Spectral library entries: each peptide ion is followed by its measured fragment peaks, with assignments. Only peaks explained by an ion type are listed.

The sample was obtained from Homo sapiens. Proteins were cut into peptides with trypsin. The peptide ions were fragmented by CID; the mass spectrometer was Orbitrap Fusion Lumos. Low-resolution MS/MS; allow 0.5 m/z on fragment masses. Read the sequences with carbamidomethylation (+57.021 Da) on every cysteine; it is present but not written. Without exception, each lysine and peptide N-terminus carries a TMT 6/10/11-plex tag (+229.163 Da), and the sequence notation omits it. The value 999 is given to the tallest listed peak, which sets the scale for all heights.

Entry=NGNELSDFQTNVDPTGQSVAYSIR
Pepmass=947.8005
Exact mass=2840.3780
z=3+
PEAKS
375.21 | 162 <y3>; 538.30 | 119 <y4>; 589.96 | 207 <y11^2>;
609.41 | 303 <y5>; 644.36 | 52 <b4>; 647.44 | 76 <y12^2>;
708.44 | 65 <y6>; 753.94 | 34 <y14^2>; 757.50 | 129 <b5>;
766.14 | 82 <b12-H2O^2>; 774.96 | 999 <b12^2>; 795.52 | 171 <y7>;
804.50 | 88 <y15^2>; 823.60 | 84 <b13-H2O^2>; 832.40 | 35 <b13^2>;
844.51 | 68 <b6>; 922.62 | 28 <b15-H2O^2>; 923.53 | 37 <y8>;
959.47 | 95 <b7>; 980.55 | 144 <y9>; 1015.11 | 59 <b17-H2O^2>;
1024.16 | 63 <b17^2>; 1058.68 | 43 <b18-H2O^2>; 1067.63 | 59 <b18^2>;
1081.71 | 29 <y10>; 1099.66 | 41 <y20^2>; 1106.61 | 136 <b8>;
1108.11 | 174 <b19-H2O^2>; 1117.04 | 41 <b19^2>; 1143.74 | 93 <b20-H2O^2>;
1152.67 | 170 <b20^2>; 1178.65 | 347 <y11>; 1179.64 | 60 <y11 13C>;
1225.32 | 100 <b21-H2O^2>; 1234.32 | 555 <b21^2>; 1268.73 | 44 <b22-H2O^2>;
1275.68 | 29 <y12-H2O>; 1277.56 | 37 <b22^2>; 1293.63 | 562 <y12>;
1294.60 | 108 <y12 13C>; 1325.25 | 112 <b23-H2O^2>; 1334.19 | 32 <b23^2>;
1335.66 | 106 <b10>; 1392.78 | 57 <y13>; 1449.68 | 40 <b11>;
1548.75 | 293 <b12>; 1549.75 | 50 <b12 13C>; 1607.78 | 26 <y15>;
1663.79 | 232 <b13>; 1664.81 | 41 <b13 13C>
Match confidence: 99%

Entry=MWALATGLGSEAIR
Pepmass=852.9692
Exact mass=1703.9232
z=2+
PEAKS
333.21 | 92 <a1>; 359.27 | 95 <y3>; 361.20 | 278 <b1>;
519.29 | 69 <a2>; 547.31 | 312 <b2>; 618.34 | 430 <b3>;
632.36 | 174 <y6>; 703.41 | 85 <a4>; 731.49 | 488 <b4>;
745.68 | 512 <y7>; 802.46 | 999 <y8 or b5>; 844.04 | 240 <precursor-H2O^2>;
903.60 | 529 <y9 or b6>; 960.55 | 113 <b7>; 974.59 | 705 <y10>;
1073.60 | 208 <b8>; 1087.68 | 466 <y11>; 1130.65 | 127 <b9>;
1158.74 | 429 <y12>; 1328.79 | 68 <b11-H2O>; 1344.77 | 634 <y13>;
1345.76 | 56 <y13 13C>; 1346.70 | 142 <b11>; 1417.75 | 68 <b12>;
1530.77 | 116 <b13>
Match confidence: 99%

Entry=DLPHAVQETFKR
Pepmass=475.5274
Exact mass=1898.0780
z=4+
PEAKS
345.22 | 324 <b1>; 346.83 | 916 <b4^2 or y6^3>; 382.43 | 462 <b5^2>;
390.95 | 452 <y4^2>; 431.90 | 117 <b6^2>; 449.20 | 476 <y9^3>;
455.47 | 72 <y5^2>; 458.30 | 402 <b2>; 459.29 | 118 <b2 13C>;
519.47 | 696 <y6^2>; 555.31 | 281 <b3>; 560.55 | 214 <b8^2>;
569.17 | 999 <y7^2>; 604.32 | 681 <y8^2>; 672.83 | 47 <y9^2>
Match confidence: 99%